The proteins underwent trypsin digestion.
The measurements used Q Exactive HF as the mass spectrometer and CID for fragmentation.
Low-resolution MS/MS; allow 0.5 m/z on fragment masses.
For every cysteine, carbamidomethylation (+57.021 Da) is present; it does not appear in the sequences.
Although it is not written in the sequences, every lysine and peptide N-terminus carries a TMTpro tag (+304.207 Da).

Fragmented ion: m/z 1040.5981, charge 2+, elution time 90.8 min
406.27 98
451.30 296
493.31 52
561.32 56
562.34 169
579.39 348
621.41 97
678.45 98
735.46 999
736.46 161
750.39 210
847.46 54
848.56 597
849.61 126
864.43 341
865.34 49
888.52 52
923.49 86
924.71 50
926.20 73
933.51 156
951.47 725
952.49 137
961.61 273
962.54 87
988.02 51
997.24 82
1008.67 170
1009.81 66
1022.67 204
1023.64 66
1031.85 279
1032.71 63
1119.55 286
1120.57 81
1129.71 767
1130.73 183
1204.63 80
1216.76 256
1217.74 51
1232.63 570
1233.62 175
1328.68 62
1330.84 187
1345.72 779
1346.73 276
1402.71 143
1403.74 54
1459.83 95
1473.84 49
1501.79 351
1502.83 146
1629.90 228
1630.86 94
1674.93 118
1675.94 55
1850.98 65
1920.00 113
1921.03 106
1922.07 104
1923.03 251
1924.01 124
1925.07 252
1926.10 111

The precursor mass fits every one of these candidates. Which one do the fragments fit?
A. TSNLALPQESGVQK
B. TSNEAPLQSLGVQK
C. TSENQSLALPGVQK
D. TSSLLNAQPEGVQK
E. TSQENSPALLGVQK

E; TSQENSPALLGVQK.

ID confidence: 99%
Peak annotations: y4 = 735.46; b10 = 1345.72; y8 = 1129.71; b6 = 951.47; y5 = 848.56; b9 = 1232.63; b12 = 1501.79; y2 = 579.39; b5 = 864.43; y1 = 451.30; b8 = 1119.55; parent-H2O(2+) = 1031.85; b10 iso1 = 1346.73; y6 = 961.61; y9 = 1216.76; b13 = 1629.90; b4 = 750.39; y10 = 1330.84; y8 iso1 = 1130.73; b9 iso1 = 1233.62; y2-NH3 = 562.34; y4 iso1 = 736.46; b6-H2O = 933.51; b12 iso1 = 1502.83; b11 = 1402.71; b6 iso1 = 952.49; y5 iso1 = 849.61; y13 = 1674.93; b1 = 406.27; y3 = 678.45; b3 = 621.41; y11 = 1459.83; b13 iso1 = 1630.86; y6 iso1 = 962.54; a6 = 923.49; b8 iso1 = 1120.57; a9 = 1204.63; b10-NH3 = 1328.68; y2-H2O = 561.32; y13 iso1 = 1675.94; b11 iso1 = 1403.74; b5-NH3 = 847.46; b2 = 493.31; y9 iso1 = 1217.74; a12 = 1473.84; b5 iso1 = 865.34